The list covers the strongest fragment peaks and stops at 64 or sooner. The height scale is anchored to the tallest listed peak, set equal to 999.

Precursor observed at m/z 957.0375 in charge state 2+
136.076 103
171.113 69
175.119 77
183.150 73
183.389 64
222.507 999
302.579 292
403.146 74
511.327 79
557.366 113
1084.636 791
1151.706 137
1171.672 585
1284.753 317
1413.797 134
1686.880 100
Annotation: 171.113: int LG, 175.119: y1+, 403.146: int GSEE, 1084.636: y9+, 1171.672: y10+, 1284.753: y11+, 1413.797: y12+, 1686.880: y15+
Rank 1: LLGSEELSPELTILKDR [90%]
Elemental formula: C84H145N21O29
Intensity explained: 54%
Cleavages seen: 6 of 16
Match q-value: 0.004
Protein match: Protein transport protein SEC31 (KK1_021583, A0A151TLT5)
Precursor neutral mass: 1912.060 Da
Order not fixed by the main ion series: G3-E5, P9-D16

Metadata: The sample was sourced from Cajanus cajan. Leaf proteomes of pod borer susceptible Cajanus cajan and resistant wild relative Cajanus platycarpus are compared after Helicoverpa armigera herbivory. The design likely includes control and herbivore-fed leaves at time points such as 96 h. Sample details: material: leaf. Protein digestion was performed with trypsin. Spectra were acquired on Q Exactive HF.